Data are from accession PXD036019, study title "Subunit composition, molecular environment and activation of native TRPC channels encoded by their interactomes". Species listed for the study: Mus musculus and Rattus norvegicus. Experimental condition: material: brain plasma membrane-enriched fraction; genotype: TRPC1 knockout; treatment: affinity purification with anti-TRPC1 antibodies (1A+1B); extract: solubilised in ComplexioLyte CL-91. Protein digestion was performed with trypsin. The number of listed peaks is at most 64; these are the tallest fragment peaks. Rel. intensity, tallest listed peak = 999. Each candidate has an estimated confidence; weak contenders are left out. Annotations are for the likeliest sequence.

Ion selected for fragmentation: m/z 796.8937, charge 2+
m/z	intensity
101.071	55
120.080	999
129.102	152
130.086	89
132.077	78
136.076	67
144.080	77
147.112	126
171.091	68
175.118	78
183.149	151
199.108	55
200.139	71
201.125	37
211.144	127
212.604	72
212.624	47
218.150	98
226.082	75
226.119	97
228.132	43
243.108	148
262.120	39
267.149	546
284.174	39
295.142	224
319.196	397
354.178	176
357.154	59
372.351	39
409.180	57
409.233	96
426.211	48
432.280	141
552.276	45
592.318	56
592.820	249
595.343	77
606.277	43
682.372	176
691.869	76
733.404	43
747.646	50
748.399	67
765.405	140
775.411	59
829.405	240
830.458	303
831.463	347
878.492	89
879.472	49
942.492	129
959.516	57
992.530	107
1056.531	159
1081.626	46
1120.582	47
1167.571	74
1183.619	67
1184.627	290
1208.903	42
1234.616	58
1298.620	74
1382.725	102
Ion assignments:
101.071  imm. Q
120.080  imm. F
129.102  y1-H2O
130.086  y1-NH3
136.076  imm. Y
147.112  y1
200.139  y2-H2O
201.125  y2-NH3
218.150  y2
228.132  NI internal
243.108  NQ internal
262.120  FN internal
267.149  a2
295.142  b2
319.196  y3
357.154  NQN internal
409.180  b3
432.280  y4
595.343  y5
682.372  y6
765.405  y7-CH4SO
829.405  y7
878.492  y8-CH4SO
942.492  y8
992.530  y9-CH4SO
1056.531  y9
1120.582  y10-CH4SO
1167.571  y10-NH3
1298.620  y11
First choice: FFNQNIM[Oxidation]SYITAK
Est. probability: 0.99
Runners-up: -
Monoisotopic mass: 1591.7705 Da
Precursor error: +1.5 ppm
Share of listed intensity explained: 58%
Backbone bonds with an ion: 11 of 12
Residues the ladder does not order: none